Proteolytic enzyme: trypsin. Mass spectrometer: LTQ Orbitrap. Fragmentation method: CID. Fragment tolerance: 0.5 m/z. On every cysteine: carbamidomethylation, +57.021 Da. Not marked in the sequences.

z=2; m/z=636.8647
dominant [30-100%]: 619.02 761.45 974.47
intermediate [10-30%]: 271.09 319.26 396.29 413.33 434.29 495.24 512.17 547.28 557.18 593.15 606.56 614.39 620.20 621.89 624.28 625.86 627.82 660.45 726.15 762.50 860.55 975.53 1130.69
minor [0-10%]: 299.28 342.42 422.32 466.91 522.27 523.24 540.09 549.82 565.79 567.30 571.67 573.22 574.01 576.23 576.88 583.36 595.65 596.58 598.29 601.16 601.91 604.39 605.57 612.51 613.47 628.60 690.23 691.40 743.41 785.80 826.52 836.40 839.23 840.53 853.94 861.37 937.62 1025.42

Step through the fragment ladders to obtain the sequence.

The precursor, m/z 636.8647 with charge state 2+, has neutral mass 1271.715 Da.

y series, C-terminal end first, starting from the mass of water plus a proton (19.018):
y? 319.26: +300.24 = possibly H + Y, or N + W (order not shown)
y? 434.29: +115.03 = D
y? 547.28: +112.99 = L/I
y? 660.45: +113.17 = L/I
y? 761.45: +101.00 = T
y? 860.55: +99.10 = V
y? 974.47: +113.92 = N
y? 1130.69: +156.22 = possibly R, or G + V (order not shown)
What is left from the last y ion to MH+: 142.03 = possibly A + A

In the b series, reading runs from the N-terminus and begins at a proton (1.007):
b? 299.28: +298.27 = a gap, not read here
b? 413.33: +114.05 = N

Result: <142.03><156.22>NVTLLD<300.24>, incomplete where a mass is shown. Leu and Ile weigh the same, so both are written L.

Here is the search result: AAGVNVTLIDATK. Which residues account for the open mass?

142.03 = AA (calculated 142.074)
156.22 = GV (calculated 156.090)
300.24 = ATK (calculated 300.180)
The peptide's calculated mass is 1271.709 Da.

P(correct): 99%
Assigned peaks: 299.28 b4, 319.26 y3, 396.29 b5-NH3, 413.33 b5, 434.29 y4, 495.24 b6-NH3, 547.28 y5, 565.79 y11++, 627.82 precursor-H2O++, 660.45 y6, 743.41 y7-H2O, 761.45 y7, 762.50 y7 isotope, 860.55 y8, 861.37 y8 isotope, 937.62 b10-NH3, 974.47 y9, 975.53 y9 isotope, 1130.69 y11